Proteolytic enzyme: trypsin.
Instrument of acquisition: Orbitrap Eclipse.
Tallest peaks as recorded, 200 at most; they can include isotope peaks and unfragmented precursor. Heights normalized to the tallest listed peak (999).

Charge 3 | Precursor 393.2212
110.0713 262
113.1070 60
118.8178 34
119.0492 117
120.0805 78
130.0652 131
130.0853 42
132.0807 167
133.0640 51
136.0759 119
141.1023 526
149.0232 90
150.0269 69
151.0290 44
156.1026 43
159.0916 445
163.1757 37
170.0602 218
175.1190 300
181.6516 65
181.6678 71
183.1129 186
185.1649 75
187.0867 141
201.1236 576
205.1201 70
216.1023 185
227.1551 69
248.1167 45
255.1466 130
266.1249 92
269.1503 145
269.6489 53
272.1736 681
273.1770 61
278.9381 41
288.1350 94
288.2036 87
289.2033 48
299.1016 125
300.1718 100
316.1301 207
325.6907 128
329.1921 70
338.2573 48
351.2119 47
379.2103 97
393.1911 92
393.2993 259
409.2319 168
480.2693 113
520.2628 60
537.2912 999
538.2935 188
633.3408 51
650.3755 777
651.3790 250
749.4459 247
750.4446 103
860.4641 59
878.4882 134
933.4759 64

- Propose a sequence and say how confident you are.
  LWEVLGAHPR
Confidence in the match: secure, 99%

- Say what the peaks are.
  {"110.0713": "imm. H", "159.0916": "imm. W", "175.1190": "y1", "205.1201": "y3^2+", "255.1466": "y2-17", "266.1249": "internal-GAH", "269.1503": "y5^2+", "269.6489": "y5^2+ M+1", "272.1736": "y2", "273.1770": "y2 M+1", "288.1350": "internal-WE-28", "300.1718": "b2", "316.1301": "internal-WE", "325.6907": "y6^2+", "379.2103": "internal-LGAH", "409.2319": "y3", "480.2693": "y4", "520.2628": "y5-17", "537.2912": "y5", "538.2935": "y5 M+1", "650.3755": "y6", "651.3790": "y6 M+1", "749.4459": "y7", "750.4446": "y7 M+1", "878.4882": "y8"}